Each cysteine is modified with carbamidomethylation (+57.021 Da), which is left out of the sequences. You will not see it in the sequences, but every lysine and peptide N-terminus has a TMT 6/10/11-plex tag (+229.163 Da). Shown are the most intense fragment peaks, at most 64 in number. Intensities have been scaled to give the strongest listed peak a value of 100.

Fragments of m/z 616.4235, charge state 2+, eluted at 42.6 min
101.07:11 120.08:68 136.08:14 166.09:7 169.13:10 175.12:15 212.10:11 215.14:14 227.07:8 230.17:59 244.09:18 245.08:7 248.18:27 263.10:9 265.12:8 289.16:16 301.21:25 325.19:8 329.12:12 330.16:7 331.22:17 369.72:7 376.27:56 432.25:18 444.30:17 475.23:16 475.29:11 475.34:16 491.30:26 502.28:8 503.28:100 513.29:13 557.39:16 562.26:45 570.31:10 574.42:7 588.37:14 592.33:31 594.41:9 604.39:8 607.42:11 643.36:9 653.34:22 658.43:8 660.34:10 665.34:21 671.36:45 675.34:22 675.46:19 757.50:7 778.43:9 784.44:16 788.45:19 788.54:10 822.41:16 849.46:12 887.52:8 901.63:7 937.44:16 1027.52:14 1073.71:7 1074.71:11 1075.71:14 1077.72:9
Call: TLLTVVK
Posterior probability: 99%
Other contenders: nothing close
PTMs: only the fixed ones | Monoisotopic mass: 1230.8317 Da | Error: +0.6 ppm | Share of listed intensity explained: 22% | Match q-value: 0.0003 | Protein: Argininosuccinate lyase (argH, A0ABX6NEH3) | Species: Oceanidesulfovibrio marinus | Peptide ends: one end was not made by the enzyme
Labelled peaks: {"intact tag": 230.17, "b1": 331.22, "y1": 376.27, "b2": 444.30, "y2": 475.34, "b3": 557.39, "y3": 574.42, "prec-H2O++": 607.42, "b4": 658.43, "y4": 675.46, "b5": 757.50, "y5": 788.54, "y6": 901.63}

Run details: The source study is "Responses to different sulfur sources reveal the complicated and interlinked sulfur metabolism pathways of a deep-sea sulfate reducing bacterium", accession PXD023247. Sample organism: Oceanidesulfovibrio marinus. Proteolytic enzyme: trypsin. The measurements used Q Exactive Plus as the mass spectrometer and HCD for fragmentation.